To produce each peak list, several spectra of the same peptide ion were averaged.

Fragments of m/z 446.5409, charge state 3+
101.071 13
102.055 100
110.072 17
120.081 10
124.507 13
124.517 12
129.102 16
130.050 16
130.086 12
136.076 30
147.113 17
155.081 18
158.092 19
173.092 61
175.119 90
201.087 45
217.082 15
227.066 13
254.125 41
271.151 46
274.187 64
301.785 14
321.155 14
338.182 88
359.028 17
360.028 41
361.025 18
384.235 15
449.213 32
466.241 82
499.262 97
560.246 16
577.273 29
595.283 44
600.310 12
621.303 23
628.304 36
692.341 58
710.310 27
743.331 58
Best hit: NRLDEDEQYR (confident)
PTMs: none | Monoisotopic mass: 1336.6008 Da | Explained intensity: 61% | Bond coverage: 8 of 9 | Order not fixed by the main ion series: N1-R2
Fragment ions:
175.119 y1 +R
338.182 y2 +Y
466.241 y3 +Q
595.283 y4 +E
710.310 y5 +D
271.151 b2 +NR
384.235 b3 +L
499.262 b4 +D
628.304 b5 +E
743.331 b6 +D
158.092 y1-NH3
321.155 y2-NH3
449.213 y3-NH3
577.273 y4-H2O
254.125 b2-NH3
600.310 a5
101.071 imm(Q)
102.055 imm(E)

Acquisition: Sampled organism(s): Escherichia coli. Ion dissociation was performed by HCD.